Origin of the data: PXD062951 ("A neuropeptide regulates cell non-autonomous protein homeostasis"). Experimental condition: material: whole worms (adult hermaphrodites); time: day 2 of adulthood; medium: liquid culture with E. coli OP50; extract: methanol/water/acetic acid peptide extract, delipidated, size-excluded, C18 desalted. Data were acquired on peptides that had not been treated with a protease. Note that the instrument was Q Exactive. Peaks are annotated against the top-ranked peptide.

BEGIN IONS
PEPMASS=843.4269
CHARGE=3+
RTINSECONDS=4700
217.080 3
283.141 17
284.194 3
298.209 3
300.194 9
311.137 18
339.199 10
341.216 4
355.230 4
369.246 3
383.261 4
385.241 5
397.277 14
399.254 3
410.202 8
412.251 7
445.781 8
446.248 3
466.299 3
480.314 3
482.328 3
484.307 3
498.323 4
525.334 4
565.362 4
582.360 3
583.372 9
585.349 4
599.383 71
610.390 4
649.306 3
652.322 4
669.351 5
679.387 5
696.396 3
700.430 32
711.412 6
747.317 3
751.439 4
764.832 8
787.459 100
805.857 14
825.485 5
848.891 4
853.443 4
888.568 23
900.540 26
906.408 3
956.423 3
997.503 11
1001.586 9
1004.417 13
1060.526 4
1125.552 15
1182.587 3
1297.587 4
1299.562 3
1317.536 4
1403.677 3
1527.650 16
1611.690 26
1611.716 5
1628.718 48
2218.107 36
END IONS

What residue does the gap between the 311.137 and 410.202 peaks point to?
The spacing of 99.065 matches valine (V), whose residue mass is 99.068.

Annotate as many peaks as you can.
y5 = 599.383, y5^2+ = 300.194, y6 = 700.430, y7 = 787.459, y8 = 900.540, y9 = 1001.586, y13 = 1403.677, y21 = 2218.107, b2 = 311.137, b3 = 410.202, b5 = 679.387, b7 = 853.443, b9 = 997.503, b10 = 1125.552, b11 = 1182.587, b12 = 1297.587, b12^2+ = 649.306, b14 = 1527.650, b15 = 1628.718, y5-NH3 = 582.360, b15-NH3 = 1611.690, b15-H2O^2+ = 805.857, b17-NH3^2+ = 906.408, b18-H2O^2+ = 956.423, a2 = 283.141, internal DT = 217.080

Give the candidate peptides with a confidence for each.
#1 FYVLRSSGSQGDDDTLSTPLTRL (prob. 0.99)

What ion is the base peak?
Assignment for m/z 787.459: y7, i.e. the last 7 residues (STPLTRL), charge 1+.

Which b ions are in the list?
b2, b3, b5, b7, b9, b10, b11, b12, b14 and b15.